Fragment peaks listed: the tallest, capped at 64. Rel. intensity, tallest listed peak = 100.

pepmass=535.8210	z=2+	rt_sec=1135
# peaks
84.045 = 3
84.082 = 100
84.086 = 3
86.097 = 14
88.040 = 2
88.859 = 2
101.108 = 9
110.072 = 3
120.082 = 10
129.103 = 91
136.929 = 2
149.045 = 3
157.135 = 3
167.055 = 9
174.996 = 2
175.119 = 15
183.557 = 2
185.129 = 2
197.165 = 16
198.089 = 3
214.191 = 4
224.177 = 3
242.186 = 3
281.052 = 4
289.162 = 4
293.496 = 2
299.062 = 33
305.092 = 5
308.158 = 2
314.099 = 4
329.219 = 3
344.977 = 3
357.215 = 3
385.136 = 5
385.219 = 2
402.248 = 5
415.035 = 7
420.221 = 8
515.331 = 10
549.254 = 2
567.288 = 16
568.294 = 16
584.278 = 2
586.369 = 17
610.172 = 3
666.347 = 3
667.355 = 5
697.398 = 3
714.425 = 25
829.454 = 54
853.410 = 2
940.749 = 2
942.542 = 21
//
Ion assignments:
  84.045 Q-17 immonium
  84.082 K-17 immonium
  86.097 L/I immonium
  88.040 D immonium
  101.108 a1
  175.119 y1
  214.191 a2
  224.177 b2-18
  242.186 b2
  289.162 y2
  329.219 a3
  357.215 b3
  385.219 y3-17
  402.248 y3
  515.331 y4
  586.369 y5
  697.398 y6-17
  714.425 y6
  829.454 y7
  942.542 y8
Top candidate: KIDQALLNR - secure
Modifications: none
Elemental formula: C46H83N15O14
Mass error: +2.9 ppm
Backbone bonds with an ion: 8 of 8
Protein match: Tryptophan--tRNA ligase, cytoplasmic (SMACR_06611, A0A8S8ZID7)
Protein positions: 60-68
Measured neutral mass: 1069.627 Da
Order not fixed by the main ion series: none

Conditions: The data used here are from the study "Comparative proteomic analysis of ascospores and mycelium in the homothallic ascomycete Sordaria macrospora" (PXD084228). The sample is from Sordaria macrospora. Sample conditions: genotype: wild type; medium: SWG medium. The digestion used trypsin. Recorded with HCD fragmentation (instrument: Q Exactive HF).